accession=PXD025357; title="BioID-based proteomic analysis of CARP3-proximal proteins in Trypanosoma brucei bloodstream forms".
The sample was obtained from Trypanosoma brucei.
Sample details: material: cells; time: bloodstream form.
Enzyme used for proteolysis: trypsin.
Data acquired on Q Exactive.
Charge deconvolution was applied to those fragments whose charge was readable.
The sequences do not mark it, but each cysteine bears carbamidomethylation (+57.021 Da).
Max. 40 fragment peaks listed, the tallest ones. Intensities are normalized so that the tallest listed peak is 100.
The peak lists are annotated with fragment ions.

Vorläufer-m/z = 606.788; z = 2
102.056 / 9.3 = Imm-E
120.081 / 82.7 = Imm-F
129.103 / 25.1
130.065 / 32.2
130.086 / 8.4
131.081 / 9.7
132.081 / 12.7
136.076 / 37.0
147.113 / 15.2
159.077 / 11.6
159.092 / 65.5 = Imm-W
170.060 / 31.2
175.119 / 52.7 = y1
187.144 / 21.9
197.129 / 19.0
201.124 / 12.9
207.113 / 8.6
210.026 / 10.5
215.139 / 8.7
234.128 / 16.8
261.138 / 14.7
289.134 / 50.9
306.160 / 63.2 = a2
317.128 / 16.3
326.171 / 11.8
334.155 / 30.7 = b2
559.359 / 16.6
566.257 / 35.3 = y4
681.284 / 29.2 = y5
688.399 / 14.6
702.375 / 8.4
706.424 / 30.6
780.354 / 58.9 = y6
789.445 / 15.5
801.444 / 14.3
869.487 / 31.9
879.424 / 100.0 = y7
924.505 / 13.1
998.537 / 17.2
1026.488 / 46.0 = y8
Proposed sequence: WFVVDEFDR
Conf.: 99%
Close rivals: nothing close
Calculated mass: 1211.5611 Da
Cleavages seen: 6 of 8
Protein match: RNA helicase (Tb10.70.7730, Q38CI6)
Organism: Trypanosoma brucei
Observed mass: 1211.561 Da
Residues whose order the peaks leave open: E6-D8